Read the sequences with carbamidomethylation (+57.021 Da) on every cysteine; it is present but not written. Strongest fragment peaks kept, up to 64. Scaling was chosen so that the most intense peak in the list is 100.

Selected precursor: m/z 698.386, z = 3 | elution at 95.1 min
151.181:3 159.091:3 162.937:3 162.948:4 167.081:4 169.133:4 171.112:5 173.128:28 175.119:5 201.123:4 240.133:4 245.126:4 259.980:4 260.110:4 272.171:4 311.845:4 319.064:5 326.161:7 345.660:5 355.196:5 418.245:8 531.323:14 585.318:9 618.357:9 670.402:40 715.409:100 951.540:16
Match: SLYIRPTFIGTEPSLGVSR
Estimated confidence: 0.90
Modified residues: none | Chemical formula: C95H153N25O28 | Calculated monoisotopic mass: 2092.1317 Da | Matched intensity: 59% | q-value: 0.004 | Measured neutral mass: 2092.136 Da | Specificity: one end was not made by the enzyme | Stretches of unproven order: S1-L2, Y3-E12, G16-S18
Peak annotations:
- 175.119: y1
- 418.245: y4
- 531.323: y5
- 618.357: y6
- 715.409: y7
- 201.123: b2
- 245.126: y2-17
- 173.128: a2
- 171.112: IG internal
- 355.196: PSLG internal

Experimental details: The study asks how the proteome of the anoxia-tolerant crucian carp responds to anoxia and reoxygenation. Brain, heart and liver from fish kept in normoxia, five days of anoxia, or five days of anoxia plus one day of reoxygenation (six fish per group) were analysed by label-free proteomics. Recorded for this sample: organism: Carassius carassius. For digestion, trypsin was used. For these measurements the instrument was Q Exactive.